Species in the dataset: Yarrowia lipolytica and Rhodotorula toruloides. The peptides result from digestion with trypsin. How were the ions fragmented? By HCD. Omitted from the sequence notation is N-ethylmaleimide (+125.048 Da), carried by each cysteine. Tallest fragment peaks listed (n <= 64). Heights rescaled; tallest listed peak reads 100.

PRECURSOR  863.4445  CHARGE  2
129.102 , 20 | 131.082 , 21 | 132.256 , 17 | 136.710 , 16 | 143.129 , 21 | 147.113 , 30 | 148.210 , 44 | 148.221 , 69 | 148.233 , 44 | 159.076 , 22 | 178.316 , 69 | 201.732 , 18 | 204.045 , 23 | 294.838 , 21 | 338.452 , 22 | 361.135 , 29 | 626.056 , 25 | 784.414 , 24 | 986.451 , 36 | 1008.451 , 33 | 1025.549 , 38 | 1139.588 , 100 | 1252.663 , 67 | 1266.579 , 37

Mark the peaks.
129.10 y1-H2O, 131.08 a2, 147.11 y1, 159.08 b2, 361.14 b4, 784.41 y13(2+), 1025.55 y8, 1139.59 y9, 1252.66 y10, 1266.58 b11

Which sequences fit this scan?
SASDLLNTCHVSIIK (prob. 0.99)

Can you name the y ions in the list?
y1, y8, y9, y10 and y13.

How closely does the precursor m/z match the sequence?
Compared with the calculated m/z (863.4456), the error amounts to -1.3 ppm.